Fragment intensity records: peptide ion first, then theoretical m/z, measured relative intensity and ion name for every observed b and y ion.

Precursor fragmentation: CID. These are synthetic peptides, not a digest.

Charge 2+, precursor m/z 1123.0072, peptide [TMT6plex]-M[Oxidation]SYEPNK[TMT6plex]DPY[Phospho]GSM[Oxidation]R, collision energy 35
377.206 1 b1+
627.301 3 b3+
662.852 8 b7++
709.237 5 y5+
756.344 15 b4+
806.290 86 y6+
921.317 3 y7+
934.908 1 y13++
967.439 3 b6+
1035.951 3 b13++
1278.575 3 y8+
1324.697 3 b7+
1392.618 3 y9+
1439.724 100 b8+
1489.671 12 y10+
1618.713 1 y11+

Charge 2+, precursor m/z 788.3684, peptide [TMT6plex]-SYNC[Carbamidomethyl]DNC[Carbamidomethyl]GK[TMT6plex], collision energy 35
317.202 9 b1+
376.276 13 y1+
433.297 16 y2+
480.266 10 b2+
491.718 1 y6++
548.739 4 y7++
593.328 18 y3+
594.308 25 b3+
630.271 5 y8++
707.371 100 y4+
754.339 21 b4+
822.398 11 y5+
869.366 85 b5+
982.428 14 y6+
983.409 10 b6+
1096.471 12 y7+
1143.440 9 b7+
1200.461 7 b8+
1259.535 17 y8+

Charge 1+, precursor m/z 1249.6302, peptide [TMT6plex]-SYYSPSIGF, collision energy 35
480.266 19 b2+
520.277 5 y5+
607.309 3 y6+
643.329 44 b3+
730.361 100 b4+
827.414 3 b5+
914.446 50 b6+
933.435 2 y8+
1027.530 91 b7+
1084.551 48 b8+